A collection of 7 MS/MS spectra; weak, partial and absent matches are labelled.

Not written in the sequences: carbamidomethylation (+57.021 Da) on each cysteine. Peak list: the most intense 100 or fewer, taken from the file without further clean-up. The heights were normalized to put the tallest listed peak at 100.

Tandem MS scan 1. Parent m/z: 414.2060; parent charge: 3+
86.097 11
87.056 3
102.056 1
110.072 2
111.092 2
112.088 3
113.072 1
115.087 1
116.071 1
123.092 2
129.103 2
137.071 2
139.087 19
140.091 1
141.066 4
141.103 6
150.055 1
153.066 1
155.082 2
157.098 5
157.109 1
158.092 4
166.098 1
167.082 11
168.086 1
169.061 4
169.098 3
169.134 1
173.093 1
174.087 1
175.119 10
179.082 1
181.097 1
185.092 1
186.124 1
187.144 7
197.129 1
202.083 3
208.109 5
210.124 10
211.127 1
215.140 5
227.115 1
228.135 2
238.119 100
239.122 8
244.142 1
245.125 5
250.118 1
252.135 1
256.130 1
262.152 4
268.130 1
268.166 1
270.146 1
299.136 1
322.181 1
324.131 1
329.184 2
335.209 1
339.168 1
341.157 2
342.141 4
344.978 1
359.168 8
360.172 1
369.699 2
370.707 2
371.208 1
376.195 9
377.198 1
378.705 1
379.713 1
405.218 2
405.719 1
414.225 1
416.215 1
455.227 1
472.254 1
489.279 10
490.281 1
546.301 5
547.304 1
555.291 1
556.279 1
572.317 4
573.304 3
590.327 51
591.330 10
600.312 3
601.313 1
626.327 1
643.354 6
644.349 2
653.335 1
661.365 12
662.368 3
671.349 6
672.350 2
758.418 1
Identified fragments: 175.12 is y1 +R | 262.15 is y2 +S | 671.35 is y5 +FYV | 155.08 is b2 +GP | 252.14 is b3 +P | 339.17 is b4 +S | 157.11 is y1-H2O | 158.09 is y1-NH3 | 244.14 is y2-H2O | 245.13 is y2-NH3 | 653.34 is y5-H2O | 137.07 is b2-H2O | 112.09 is Imm-R-NH3 | 672.35 is y5 iso1
Match: GPPSSSGFYVSR - 90%

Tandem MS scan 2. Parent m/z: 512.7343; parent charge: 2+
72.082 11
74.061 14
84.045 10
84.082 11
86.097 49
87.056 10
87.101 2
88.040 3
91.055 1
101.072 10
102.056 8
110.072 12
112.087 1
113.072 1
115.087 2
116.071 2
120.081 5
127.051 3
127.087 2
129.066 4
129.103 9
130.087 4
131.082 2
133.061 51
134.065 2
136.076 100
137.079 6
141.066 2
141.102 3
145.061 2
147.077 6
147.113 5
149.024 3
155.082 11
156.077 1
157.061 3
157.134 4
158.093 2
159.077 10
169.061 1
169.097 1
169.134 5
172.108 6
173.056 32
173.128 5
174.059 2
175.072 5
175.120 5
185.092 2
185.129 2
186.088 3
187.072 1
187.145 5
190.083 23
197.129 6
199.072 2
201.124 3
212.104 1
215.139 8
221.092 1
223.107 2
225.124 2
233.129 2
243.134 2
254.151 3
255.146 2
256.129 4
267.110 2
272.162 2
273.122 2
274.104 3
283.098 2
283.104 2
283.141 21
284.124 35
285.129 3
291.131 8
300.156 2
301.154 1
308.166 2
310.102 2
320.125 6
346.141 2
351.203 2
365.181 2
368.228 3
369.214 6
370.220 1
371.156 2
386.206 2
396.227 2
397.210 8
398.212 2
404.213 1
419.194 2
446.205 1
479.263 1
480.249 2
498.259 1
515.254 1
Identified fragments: 147.11 is y1 +K | 351.20 is y3 +FG | 480.25 is y4 +E | 169.10 is b2 +AP | 284.12 is b3 +D | 371.16 is b4 +S | 129.10 is y1-H2O | 130.09 is y1-NH3 | 141.10 is a2 | 256.13 is a3 | 84.05 is Imm-E-H2O | 84.08 is Imm-K-NH3 | 88.04 is Imm-D | 102.06 is Imm-E | 120.08 is Imm-F | 285.13 is b3 iso1
Match: APDSSSEFGK - 90%

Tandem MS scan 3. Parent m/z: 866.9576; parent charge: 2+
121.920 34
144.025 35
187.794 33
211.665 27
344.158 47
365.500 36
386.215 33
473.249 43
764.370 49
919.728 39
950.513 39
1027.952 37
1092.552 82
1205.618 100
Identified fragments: 386.22 is y3 +PNR | 473.25 is y4 +S | 764.37 is y6 +YQ | 1092.55 is y9 +SQL | 1205.62 is y10 +L | 344.16 is b3 +TNQ
Match: TNQAILSQLYQSPNR - 90%

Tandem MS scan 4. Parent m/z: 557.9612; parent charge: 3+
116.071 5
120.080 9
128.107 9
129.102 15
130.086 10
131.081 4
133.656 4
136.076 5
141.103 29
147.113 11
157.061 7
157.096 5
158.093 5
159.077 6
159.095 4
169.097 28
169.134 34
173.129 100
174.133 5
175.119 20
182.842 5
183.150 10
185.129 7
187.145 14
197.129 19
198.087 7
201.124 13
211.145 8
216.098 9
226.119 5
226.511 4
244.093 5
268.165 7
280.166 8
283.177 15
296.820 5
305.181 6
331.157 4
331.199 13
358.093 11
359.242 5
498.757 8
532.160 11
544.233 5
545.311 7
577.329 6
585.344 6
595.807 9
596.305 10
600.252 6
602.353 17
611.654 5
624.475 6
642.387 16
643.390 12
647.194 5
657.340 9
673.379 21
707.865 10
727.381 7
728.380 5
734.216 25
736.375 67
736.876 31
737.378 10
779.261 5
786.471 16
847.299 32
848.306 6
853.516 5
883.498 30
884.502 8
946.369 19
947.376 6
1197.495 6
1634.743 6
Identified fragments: 175.12 is y1 +R | 359.24 is y3 +AL | 545.31 is y5 +GE | 883.50 is y9 | 577.33 is y11²⁺ +NR | 657.34 is y12²⁺ +C | 707.87 is y13²⁺ +T | 736.38 is y14²⁺ +G | 201.12 is b2 +SI | 158.09 is y1-NH3 | 727.38 is y14-H2O²⁺ | 173.13 is a2 | 268.17 is PLG internal | 174.13 is a2 iso1 | 736.88 is y14²⁺ iso1 | 737.38 is y14²⁺ iso2 | 884.50 is y9 iso1
Match: SIGTCNRPLGAGEALR - 99%

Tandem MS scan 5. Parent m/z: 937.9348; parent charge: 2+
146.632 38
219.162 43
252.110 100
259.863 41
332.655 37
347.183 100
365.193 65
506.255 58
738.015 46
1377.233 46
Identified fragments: 252.11 is b2 +NH | 365.19 is b3 +L | 347.18 is b3-H2O
Match: NHLFTM[Oxidation]MNVTEQEHK - 30%; or NHLFTMM[Oxidation]NVTEQEHK - 30%
The doubt is over which residue is modified.

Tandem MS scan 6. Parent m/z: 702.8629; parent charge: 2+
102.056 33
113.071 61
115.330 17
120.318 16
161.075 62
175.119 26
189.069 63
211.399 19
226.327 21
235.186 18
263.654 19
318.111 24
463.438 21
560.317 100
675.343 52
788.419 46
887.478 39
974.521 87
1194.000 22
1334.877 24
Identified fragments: 175.12 is y1 +R | 560.32 is y5 | 675.34 is y6 +D | 788.42 is y7 +L | 887.48 is y8 +V | 974.52 is y9 +S | 189.07 is b2 +GM | 318.11 is b3 +E | 161.08 is a2 | 102.06 is Imm-E
Match: GMELSVLDSLNAR - 99%

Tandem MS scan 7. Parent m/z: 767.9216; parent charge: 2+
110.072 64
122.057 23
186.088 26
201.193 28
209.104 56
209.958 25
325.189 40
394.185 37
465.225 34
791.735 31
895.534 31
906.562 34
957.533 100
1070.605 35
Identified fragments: 957.53 is y9 | 1070.61 is y10 +L | 186.09 is b2 +NA | 394.19 is b4 +AH | 465.23 is b5 +A | 209.10 is AH internal | 110.07 is Imm-H
Match: NAAHALPTTLGALER - 90%

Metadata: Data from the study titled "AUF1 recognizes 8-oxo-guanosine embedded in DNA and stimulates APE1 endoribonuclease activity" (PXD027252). Organism(s): Homo sapiens. Pull-down with biotinylated dsDNA oligonucleotide baits; tryptic peptides on Acclaim PepMap RSLC C18 nano column, 125 min gradient, Q Exactive Plus data-dependent top-15 acquisition. The proteins were cleaved with trypsin. The fragmentation method was HCD.